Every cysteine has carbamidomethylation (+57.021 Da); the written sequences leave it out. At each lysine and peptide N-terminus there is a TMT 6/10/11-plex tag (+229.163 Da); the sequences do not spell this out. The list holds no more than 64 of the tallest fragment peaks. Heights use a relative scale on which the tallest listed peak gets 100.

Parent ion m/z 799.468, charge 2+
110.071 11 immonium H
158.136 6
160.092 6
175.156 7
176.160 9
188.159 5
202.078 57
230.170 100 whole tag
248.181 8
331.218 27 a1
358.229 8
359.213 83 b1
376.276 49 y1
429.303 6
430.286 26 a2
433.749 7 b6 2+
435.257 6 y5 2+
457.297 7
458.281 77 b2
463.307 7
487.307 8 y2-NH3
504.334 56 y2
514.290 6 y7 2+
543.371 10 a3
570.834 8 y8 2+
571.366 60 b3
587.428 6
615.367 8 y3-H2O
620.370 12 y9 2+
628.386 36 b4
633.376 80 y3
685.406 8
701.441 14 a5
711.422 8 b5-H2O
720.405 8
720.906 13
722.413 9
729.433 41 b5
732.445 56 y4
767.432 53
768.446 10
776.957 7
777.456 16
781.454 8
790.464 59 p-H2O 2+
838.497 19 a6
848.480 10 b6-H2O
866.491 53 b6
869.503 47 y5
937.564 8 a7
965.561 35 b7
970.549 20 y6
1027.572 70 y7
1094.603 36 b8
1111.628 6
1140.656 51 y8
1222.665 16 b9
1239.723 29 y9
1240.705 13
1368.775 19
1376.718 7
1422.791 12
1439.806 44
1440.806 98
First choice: EVLGTHVEQK
Probability: 0.99
Matched intensity: 73%
Neutral mass: 1596.921 Da
Residues whose order the peaks leave open: none

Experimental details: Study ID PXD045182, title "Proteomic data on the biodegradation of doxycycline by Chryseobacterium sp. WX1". The sample analysed here came from Chryseobacterium sp. P567. Sample details: strain: WX1; material: cells; time: 24 h; medium: doxycycline degradation medium. Enzymatic digestion was performed using trypsin. How were the spectra acquired? On Orbitrap Exploris 480, using HCD.